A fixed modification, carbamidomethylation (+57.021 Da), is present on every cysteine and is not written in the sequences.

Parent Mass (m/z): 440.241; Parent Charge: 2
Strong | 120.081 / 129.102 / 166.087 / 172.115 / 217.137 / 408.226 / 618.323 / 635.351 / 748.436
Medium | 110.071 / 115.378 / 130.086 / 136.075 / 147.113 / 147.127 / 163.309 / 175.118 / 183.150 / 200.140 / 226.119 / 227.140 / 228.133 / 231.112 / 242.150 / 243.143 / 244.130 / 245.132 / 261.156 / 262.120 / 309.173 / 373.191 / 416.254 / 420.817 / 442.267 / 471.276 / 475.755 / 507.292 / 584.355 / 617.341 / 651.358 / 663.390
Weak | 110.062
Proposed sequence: MLQVFNK (confidence 0.99)
Molecular formula: C40H66N10O10S
Theoretical neutral mass: 878.4684 Da
Source protein: Transcription initiation factor TFIID subunit 2 (TAF2, Q6P1X5)
Residues: 469-475
Protein's organism: Homo sapiens
Precursor neutral mass: 878.467 Da
Peptide ends: one end was not made by the enzyme
Order taken from the database: none
Identified fragments: 120.081 = imm F, 129.102 = y1-H2O, 130.086 = y1-NH3, 147.113 = y1, 200.140 = int(QV-CO), 217.137 = a2, 228.133 = int(QV), 242.150 = int(LQ), 243.143 = y2-H2O, 244.130 = y2-NH3, 245.132 = b2, 261.156 = y2, 262.120 = int(FN), 373.191 = b3, 408.226 = y3, 507.292 = y4, 618.323 = y5-NH3, 635.351 = y5, 748.436 = y6

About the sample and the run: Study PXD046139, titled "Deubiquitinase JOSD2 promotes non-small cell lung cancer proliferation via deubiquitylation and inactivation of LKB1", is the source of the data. The sample is from Homo sapiens. The study asks how the deubiquitinase JOSD2 promotes non-small cell lung cancer growth, and it identifies LKB1 as a substrate whose kinase activity JOSD2 suppresses. Experimental condition: material: cell lysate affinity pull-down. The sample was digested using trypsin. Instrument and fragmentation method: Q Exactive Plus, HCD.